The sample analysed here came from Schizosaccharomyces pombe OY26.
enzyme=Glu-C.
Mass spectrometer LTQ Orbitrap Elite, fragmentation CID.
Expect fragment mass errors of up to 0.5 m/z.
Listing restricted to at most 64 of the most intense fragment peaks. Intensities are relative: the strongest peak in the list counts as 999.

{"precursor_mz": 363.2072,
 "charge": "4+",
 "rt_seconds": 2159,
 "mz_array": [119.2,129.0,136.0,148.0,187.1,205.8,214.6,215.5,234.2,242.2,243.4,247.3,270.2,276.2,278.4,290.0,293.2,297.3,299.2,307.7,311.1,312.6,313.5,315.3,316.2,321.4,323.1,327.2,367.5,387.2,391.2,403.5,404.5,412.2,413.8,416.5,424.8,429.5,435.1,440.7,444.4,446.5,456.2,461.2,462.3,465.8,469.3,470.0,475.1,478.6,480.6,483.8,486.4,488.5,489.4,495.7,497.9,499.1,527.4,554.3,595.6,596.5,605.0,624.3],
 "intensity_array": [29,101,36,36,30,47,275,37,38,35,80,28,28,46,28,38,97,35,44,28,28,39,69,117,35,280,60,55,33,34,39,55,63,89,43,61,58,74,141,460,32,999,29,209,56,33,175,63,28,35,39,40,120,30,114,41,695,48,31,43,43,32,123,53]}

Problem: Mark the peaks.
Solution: 148.0 y1 +E | 276.2 y2 +K | 461.2 y4 +GQ | 624.3 y5 +Y | 412.2 y7(2+) +KA | 469.3 y8(2+) +N | 497.9 y9(2+) +G | 605.0 y11(2+) +TL | 446.5 y12(3+) +K | 242.2 b2 +LK | 435.1 b12(3+) | 486.4 b9-H2O(2+) | 315.3 a3 | 136.0 immonium Y | 462.3 y4+i

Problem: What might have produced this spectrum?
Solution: LKTLGNKAYGQKE [99%]